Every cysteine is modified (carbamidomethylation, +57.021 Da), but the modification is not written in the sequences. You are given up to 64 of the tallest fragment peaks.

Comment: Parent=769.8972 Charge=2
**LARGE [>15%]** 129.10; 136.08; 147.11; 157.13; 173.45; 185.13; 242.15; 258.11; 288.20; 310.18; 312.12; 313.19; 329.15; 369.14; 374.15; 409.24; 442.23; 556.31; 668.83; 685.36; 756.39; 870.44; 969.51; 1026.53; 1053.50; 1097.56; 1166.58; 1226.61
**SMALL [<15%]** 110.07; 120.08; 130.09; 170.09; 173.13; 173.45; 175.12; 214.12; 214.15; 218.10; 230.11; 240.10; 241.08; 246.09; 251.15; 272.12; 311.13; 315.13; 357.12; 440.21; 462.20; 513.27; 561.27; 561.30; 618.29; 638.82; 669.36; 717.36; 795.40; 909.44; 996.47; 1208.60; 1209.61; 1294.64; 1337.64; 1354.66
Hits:
1. ALQEAGVNAEFVYK (prob. 99%)
PTMs: none
Theoretical neutral mass: 1537.7777 Da
Precursor error: +1.4 ppm
Explained intensity: 66%
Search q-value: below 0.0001
Observed mass: 1537.780 Da
Assignments: [(147.11, "y1"), (310.18, "y2"), (409.24, "y3"), (556.31, "y4"), (685.36, "y5"), (756.39, "y6"), (870.44, "y7"), (969.51, "y8"), (1026.53, "y9"), (1097.56, "y10"), (1226.61, "y11"), (1354.66, "y12"), (185.13, "b2"), (313.19, "b3"), (442.23, "b4"), (513.27, "b5"), (669.36, "b7"), (129.10, "y1-H2O"), (130.09, "y1-NH3"), (1208.60, "y11-H2O"), (1337.64, "y12-NH3"), (668.83, "y12-H2O^2+"), (157.13, "a2"), (214.12, "internal VN"), (214.15, "internal LQ-CO"), (230.11, "internal QE-CO"), (240.10, "internal QE-H2O"), (242.15, "internal LQ"), (258.11, "internal QE"), (311.13, "internal QEA-H2O"), (315.13, "internal NAE"), (329.15, "internal QEA"), (462.20, "internal NAEF"), (120.08, "imm F"), (136.08, "imm Y")]
Likely co-fragmented peptide: NMQIGSNSFTGDIR, charge 2, m/z 770.37; its peaks: y1 175.12, b2 246.09, y2 288.20, b3 374.15, y5 561.30, y7 795.40, y8 909.44, y9 996.47, y10 1053.50, y11 1166.58, y12 1294.64

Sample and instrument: The study covers Sulfurospirillum multivorans and Sulfurospirillum cavolei NBRC 109482. Experimental condition: material: cells; extract: crude extract, short SDS gel cleanup. Digestion protease: trypsin. Fragmentation was carried out by HCD, with Orbitrap Fusion as the instrument.